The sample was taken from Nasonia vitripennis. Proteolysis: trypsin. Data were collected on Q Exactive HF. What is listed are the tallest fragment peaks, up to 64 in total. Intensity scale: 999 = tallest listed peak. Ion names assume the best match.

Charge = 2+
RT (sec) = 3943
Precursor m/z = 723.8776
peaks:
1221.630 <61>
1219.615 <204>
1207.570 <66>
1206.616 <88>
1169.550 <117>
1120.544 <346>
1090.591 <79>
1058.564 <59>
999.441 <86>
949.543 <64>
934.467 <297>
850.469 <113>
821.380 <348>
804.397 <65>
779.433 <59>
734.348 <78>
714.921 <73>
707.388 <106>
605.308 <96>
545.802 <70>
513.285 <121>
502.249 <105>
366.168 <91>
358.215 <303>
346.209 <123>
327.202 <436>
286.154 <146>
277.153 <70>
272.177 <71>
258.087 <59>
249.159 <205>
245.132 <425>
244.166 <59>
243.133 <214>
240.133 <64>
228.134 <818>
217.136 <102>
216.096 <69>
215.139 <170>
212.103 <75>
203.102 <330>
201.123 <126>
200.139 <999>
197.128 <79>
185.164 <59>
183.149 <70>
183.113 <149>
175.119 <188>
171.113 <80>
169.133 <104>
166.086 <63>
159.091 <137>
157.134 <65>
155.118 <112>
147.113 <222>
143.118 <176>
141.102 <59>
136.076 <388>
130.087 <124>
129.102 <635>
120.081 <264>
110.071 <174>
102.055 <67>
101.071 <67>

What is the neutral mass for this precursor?
Neutral mass = 2 × (m/z − 1.00728) = 1445.741 Da.

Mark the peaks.
y1	147.113
y3	346.209
y5	605.308
y6	734.348
y7	821.380
y8	934.467
y9	1120.544
y10	1219.615
b2	228.134
b3	327.202
b4	513.285
y1-H2O	129.102
y1-NH3	130.087
a2	200.139
Imm-Q	101.071
Imm-E	102.055
Imm-W	159.091

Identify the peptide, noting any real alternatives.
NIVWISEC(cam)VAQK
Reliability: 0.99